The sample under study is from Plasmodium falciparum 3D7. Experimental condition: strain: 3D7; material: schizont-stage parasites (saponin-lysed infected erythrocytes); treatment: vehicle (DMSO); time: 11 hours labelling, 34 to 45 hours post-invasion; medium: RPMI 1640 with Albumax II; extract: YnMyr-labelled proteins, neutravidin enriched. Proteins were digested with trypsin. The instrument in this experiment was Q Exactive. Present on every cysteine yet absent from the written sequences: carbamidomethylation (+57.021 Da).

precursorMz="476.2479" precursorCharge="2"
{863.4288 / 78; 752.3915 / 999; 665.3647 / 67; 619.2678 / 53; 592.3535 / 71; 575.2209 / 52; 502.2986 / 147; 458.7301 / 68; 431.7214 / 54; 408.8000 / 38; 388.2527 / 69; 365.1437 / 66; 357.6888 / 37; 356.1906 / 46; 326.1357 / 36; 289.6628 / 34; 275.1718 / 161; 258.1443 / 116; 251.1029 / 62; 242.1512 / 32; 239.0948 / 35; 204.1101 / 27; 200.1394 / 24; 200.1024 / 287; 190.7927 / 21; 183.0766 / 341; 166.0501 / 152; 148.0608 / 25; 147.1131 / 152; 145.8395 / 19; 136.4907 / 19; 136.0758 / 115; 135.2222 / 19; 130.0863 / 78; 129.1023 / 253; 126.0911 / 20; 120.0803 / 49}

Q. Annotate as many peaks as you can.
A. 147.1131 y1 +K; 275.1718 y2 +Q; 388.2527 y3 +L; 502.2986 y4 +N; 665.3647 y5 +Y; 752.3915 y6 +S; 200.1024 b2 +AQ; 129.1023 y1-H2O; 130.0863 y1-NH3; 258.1443 y2-NH3; 863.4288 y7-NH3; 431.7214 y7-H2O 2+; 183.0766 b2-NH3; 242.1512 int LQ; 251.1029 int SY; 356.1906 int NLQ; 365.1437 int SYN; 136.0758 Imm-Y

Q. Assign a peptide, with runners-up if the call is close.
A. AQSYNLQK
Certainty: confident, 99%

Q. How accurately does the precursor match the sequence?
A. With a calculated m/z of 476.2483, the error comes to -0.9 ppm.

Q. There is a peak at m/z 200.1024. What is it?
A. m/z 200.1024 is b2: the first 2 residues (AQ), charge 1+.